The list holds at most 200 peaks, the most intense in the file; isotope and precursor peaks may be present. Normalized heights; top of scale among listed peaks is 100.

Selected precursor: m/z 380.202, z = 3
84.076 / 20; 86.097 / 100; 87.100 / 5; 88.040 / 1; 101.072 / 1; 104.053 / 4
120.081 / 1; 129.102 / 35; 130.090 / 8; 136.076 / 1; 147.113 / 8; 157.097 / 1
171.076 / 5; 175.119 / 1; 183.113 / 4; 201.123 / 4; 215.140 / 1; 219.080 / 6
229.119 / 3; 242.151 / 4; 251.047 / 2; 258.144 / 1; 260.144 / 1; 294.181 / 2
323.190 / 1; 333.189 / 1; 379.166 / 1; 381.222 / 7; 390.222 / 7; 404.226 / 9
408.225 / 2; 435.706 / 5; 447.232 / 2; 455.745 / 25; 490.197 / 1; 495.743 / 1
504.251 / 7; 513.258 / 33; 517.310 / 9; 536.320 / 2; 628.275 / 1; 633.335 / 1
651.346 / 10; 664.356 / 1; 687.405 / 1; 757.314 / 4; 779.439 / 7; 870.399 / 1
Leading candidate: LDMKDKNFK, probability 0.99
Modifications: none
Formula: C50H83N13O15S
Share of listed intensity explained: 73%
Backbone bonds with an ion: 8 of 8
Neutral mass: 1137.584 Da
Ion assignments: y1 = 147.113 | y2 = 294.181 | y3 = 408.225 | y4 = 536.320 | y5 = 651.346 | y6 = 779.439 | y6 2+ = 390.222 | y7 2+ = 455.745 | y8 2+ = 513.258 | b2 = 229.119 | y1-H2O = 129.102 | y5-H2O = 633.335 | y7-NH3 2+ = 447.232 | y8-H2O 2+ = 504.251 | a2 = 201.123 | int MK = 260.144 | int DMKD = 490.197 | L/I immonium = 86.097 | D immonium = 88.040 | M immonium = 104.053 | F immonium = 120.081 | L/I immonium isotope = 87.100

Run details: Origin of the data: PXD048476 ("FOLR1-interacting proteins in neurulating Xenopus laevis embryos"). Taxon: Xenopus laevis. For digestion, trypsin was used. The spectra were recorded on Q Exactive.